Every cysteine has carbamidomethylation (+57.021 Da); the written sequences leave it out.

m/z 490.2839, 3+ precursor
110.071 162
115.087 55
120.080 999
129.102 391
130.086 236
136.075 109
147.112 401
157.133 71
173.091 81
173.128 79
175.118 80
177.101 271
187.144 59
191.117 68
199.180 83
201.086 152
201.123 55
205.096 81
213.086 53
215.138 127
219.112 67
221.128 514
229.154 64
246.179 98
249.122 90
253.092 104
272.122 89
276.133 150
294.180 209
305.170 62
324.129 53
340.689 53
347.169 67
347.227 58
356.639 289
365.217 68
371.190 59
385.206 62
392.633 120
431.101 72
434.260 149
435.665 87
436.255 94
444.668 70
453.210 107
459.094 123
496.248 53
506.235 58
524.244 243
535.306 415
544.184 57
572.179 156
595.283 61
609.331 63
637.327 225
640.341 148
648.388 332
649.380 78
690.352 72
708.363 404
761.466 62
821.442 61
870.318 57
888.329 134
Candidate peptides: {"SLHDALAILTSTVK": "very high, 99%"}
Modifications: none | Calculated monoisotopic mass: 1467.8297 Da | Precursor mass error: +0.1 ppm | Cleavages seen: 11 of 13 | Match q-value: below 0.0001 | Order taken from the database: S1-L2, H3-D4
Assignments: 535.306 is y5 | 708.363 is b7 | 147.112 is y1 | 129.102 is y1-H2O | 648.388 is y6 | 524.244 is b5 | 130.086 is y1-NH3 | 637.327 is b6 | 110.071 is immonium H | 434.260 is y4 | 453.210 is b4 | 246.179 is y2 | 173.128 is a2 | 690.352 is b7-H2O | 229.154 is y2-NH3 | 609.331 is a6 | 761.466 is y7 | 821.442 is b8 | 371.190 is internal DALA | 506.235 is b5-H2O | 347.227 is y3 | 201.123 is b2 | 324.129 is internal HDA | 496.248 is a5

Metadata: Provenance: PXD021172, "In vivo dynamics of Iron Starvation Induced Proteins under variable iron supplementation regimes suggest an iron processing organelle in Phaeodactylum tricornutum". The sample was taken from Phaeodactylum tricornutum. Conditions of this sample: material: cells. Protein cleavage by trypsin. Spectra from Q Exactive Plus.